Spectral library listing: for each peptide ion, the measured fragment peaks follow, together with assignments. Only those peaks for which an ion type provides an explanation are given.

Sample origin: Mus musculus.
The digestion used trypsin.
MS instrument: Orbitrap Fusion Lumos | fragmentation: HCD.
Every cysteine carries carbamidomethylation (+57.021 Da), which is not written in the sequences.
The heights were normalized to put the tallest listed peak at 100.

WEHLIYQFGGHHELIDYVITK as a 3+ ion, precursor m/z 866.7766
129.102 30 y1-H2O
130.086 17 y1-NH3
136.076 38 imm Y
147.113 34 y1
159.092 17 imm W
223.155 28 internal HL-CO
230.150 18 y2-H2O
248.160 86 y2
249.098 12 internal EH-H2O
251.150 40 internal HL
267.109 21 internal EH
361.245 33 y3
364.232 12 internal HLI
380.192 18 internal EHL
435.178 13 b3-H2O
453.188 100 b3
460.313 11 y4
538.275 18 a4
566.270 41 b4
623.374 19 y5
679.349 24 b5
738.399 10 y6
761.732 10 y19(3+)
762.064 17 y19(3+) M+1
809.376 10 b13-NH3(2+)
817.871 13 b13(2+)
842.420 13 b6
870.429 15 y15-NH3(2+)
874.407 11 b14(2+)
874.915 13 b14(2+) M+1
960.477 13 y16(2+)
960.976 22 y16(2+) M+1
964.556 12 y8
979.953 16 b16-NH3(2+)
988.464 41 b16(2+)
1017.010 14 y17(2+)
1017.514 29 y17(2+) M+1
1069.991 11 b17(2+)
1093.594 16 y9
1230.644 16 y10
Probability correct: 0.99

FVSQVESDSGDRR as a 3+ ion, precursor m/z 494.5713
120.080 100 imm F
166.114 7 y2(2+)
175.119 19 y1
219.149 67 a2
247.145 13 b2
295.655 24 y5(2+)
313.211 5 y2-H2O
314.196 5 y2-NH3
315.168 9 internal VSQ
331.221 24 y2
396.684 10 y7(2+)
461.208 9 y8(2+)
510.741 14 y9(2+)
511.241 16 y9(2+) M+1
566.261 9 y10-NH3(2+)
572.299 7 y5-H2O
573.281 8 y5-NH3
574.768 5 y10(2+)
575.271 7 y10(2+) M+1
590.301 8 y5
609.282 5 y11-H2O(2+)
609.781 8 y11-NH3(2+)
618.287 65 y11(2+)
618.787 98 y11(2+) M+1
667.821 9 y12(2+)
668.323 15 y12(2+) M+1
775.337 10 y7-NH3
904.376 11 y8-NH3
1003.445 9 y9-NH3
Probability correct: 0.99

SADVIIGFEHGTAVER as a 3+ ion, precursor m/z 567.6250
120.080 100 imm F
131.081 59 a2
159.077 45 b2
175.119 43 y1
274.105 75 b3
345.175 14 a4
373.173 15 b4
385.202 25 y7(2+)
551.770 33 y10(2+)
608.313 26 y11(2+)
608.815 37 y11(2+) M+1
632.340 48 y6
769.400 62 y7
898.444 31 y8
1102.532 36 y10
Probability correct: 0.99